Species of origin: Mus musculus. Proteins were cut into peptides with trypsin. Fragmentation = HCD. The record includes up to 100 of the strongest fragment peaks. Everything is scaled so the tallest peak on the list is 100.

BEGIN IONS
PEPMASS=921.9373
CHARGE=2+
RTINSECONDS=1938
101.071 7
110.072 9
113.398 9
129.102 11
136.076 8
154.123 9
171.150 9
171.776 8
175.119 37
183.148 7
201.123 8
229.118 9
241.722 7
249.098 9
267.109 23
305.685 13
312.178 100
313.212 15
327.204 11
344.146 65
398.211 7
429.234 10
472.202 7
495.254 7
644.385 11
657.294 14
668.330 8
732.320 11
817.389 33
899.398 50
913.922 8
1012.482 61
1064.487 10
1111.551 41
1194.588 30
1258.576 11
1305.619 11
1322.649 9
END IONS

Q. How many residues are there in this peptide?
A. 15 amino acid residues.

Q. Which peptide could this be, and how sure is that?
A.
#1 IDDLQM(ox)VLNQTEDHR (confidence 0.99)

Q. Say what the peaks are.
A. {"175.119": "y1", "312.178": "y2", "657.294": "y5", "899.398": "y7", "1012.482": "y8", "1111.551": "y9", "1258.576": "y10", "229.118": "b2", "344.146": "b3", "732.320": "b6", "1194.588": "y10-CH4SO", "1322.649": "y11-CH4SO", "668.330": "b6-CH4SO", "201.123": "a2", "327.204": "internal VLN", "472.202": "internal DDLQ", "101.071": "Imm-Q", "110.072": "Imm-H"}

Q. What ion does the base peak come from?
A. The peak at m/z 312.178 is the ion y2, which here means the last 2 residues (HR), charge 1+.

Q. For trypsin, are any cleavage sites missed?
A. None.